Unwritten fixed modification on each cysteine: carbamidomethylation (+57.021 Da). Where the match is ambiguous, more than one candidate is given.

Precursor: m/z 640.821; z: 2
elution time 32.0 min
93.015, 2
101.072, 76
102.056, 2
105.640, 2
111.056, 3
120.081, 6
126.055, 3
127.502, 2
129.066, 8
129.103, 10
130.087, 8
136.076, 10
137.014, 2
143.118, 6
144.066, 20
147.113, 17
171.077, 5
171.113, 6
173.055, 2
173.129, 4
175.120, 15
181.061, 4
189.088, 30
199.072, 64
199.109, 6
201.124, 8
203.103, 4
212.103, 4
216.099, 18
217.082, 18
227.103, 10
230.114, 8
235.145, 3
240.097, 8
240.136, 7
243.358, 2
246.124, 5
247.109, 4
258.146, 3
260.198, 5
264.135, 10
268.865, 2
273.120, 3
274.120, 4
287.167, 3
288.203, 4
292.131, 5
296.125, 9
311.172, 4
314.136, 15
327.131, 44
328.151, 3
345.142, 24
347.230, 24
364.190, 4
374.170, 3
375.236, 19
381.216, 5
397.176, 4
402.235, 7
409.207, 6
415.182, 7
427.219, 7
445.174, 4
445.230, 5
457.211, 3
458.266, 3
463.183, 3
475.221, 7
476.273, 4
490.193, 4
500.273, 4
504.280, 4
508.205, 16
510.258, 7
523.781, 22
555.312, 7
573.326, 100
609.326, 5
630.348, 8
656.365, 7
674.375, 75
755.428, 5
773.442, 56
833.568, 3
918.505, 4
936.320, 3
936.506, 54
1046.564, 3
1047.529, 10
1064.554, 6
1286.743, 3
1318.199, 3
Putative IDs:
1) DTQYVTPESLK (0.99)
Explained intensity: 75% | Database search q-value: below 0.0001 | Precursor neutral mass: 1279.627 Da
Fragment annotation: 147.113 y1, 260.198 y2, 347.230 y3, 476.273 y4, 573.326 y5, 287.167 y5^2, 674.375 y6, 773.442 y7, 936.506 y8, 217.082 b2, 345.142 b3, 508.205 b4, 129.103 y1-H2O, 130.087 y1-NH3, 458.266 y4-H2O, 555.312 y5-H2O, 656.365 y6-H2O, 755.428 y7-H2O, 1047.529 y9-NH3, 523.781 y9-H2O^2, 199.072 b2-H2O, 327.131 b3-H2O, 490.193 b4-H2O, 189.088 a2, 171.113 internal-TP-CO, 173.129 internal-VT-CO, 199.109 internal-TP, 201.124 internal-VT, 212.103 internal-TQ-H2O, 227.103 internal-PE, 230.114 internal-TQ, 264.135 internal-QY-CO, 292.131 internal-QY, 296.125 internal-PES-H2O, 314.136 internal-PES, 328.151 internal-TPE, 364.190 internal-YVT, 415.182 internal-TPES, 427.219 internal-VTPE, 101.072 Q immonium, 102.056 E immonium, 136.076 Y immonium

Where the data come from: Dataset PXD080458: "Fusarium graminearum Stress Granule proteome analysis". Source organism: Fusarium graminearum. Sample conditions: extract: stress granule-enriched fraction. The digest was prepared with trypsin. Measurements were performed with Q Exactive as the instrument.